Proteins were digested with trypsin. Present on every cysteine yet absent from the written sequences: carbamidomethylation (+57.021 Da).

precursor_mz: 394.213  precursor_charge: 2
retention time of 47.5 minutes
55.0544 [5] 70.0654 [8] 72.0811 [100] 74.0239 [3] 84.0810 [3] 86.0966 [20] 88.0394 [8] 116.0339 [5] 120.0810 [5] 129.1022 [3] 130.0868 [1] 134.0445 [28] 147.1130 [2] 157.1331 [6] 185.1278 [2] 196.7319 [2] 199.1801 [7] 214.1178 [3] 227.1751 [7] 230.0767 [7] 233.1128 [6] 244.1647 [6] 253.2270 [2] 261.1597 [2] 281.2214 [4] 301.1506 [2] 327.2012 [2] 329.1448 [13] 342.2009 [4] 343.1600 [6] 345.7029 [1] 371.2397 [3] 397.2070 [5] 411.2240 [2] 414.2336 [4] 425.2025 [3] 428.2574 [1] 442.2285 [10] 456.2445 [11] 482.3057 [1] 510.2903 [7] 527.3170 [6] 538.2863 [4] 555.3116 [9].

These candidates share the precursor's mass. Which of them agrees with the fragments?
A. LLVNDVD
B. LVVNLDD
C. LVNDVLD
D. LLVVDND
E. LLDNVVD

Candidate E, LLDNVVD.

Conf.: high
Peak annotations: y1+ = 134.04; y2+ = 233.11; b2+ = 227.18; b3+ = 342.20; b4+ = 456.24; b5+ = 555.31; y1-H2O+ = 116.03; b5-NH3+ = 538.29; a2+ = 199.18; a5+ = 527.32; int(NV) = 214.12; int(DN) = 230.08; int(DNV) = 329.14; int(LDN) = 343.16; int(LDNV) = 442.23; imm(V) = 72.08; imm(L/I) = 86.10; imm(D) = 88.04